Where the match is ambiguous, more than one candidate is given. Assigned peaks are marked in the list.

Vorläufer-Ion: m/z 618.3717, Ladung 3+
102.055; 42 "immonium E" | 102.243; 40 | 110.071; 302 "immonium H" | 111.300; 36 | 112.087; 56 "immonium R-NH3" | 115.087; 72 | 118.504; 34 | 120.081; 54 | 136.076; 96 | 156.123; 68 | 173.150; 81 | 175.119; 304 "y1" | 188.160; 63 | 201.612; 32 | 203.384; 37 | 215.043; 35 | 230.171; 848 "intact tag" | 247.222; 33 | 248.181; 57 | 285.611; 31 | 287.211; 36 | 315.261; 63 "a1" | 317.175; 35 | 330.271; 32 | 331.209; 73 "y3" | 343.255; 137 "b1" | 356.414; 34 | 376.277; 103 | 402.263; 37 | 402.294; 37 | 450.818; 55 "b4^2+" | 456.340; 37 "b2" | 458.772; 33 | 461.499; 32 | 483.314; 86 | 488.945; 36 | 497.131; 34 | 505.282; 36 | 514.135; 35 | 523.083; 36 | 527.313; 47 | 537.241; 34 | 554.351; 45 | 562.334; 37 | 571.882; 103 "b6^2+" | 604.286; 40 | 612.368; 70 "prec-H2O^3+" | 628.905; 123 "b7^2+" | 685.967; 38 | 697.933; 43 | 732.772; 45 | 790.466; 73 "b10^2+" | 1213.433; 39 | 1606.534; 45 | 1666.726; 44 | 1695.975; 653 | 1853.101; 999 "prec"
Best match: [TMT6plex]-IISK[TMT6plex]IENHEGVR
How sure: confident, 99%
Next best: none
Formula: C76[13C]8H143N21[15N]2O23 | Calculated mass: 1852.0936 Da | Matched intensity: 57% | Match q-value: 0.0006 | Protein match: Pyruvate kinase PKM (PKM, P14618) | Protein's organism: Homo sapiens | Observed mass: 1852.093 Da

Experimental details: Derived from Homo sapiens. Conditions of this sample: strain: iPSC line with NKX2-1 GFP and SFTPC tdTomato reporters; material: iPSC-derived alveolar epithelial type 2 cells; genotype: doxycycline-inducible KRAS G12D in AAVS1; extract: whole proteome; tmt mix: doxycycline vs vehicle. The protease here was trypsin. The instrument was Q Exactive HF-X. Fragments with a clear isotope pattern were recalculated as singly charged ions.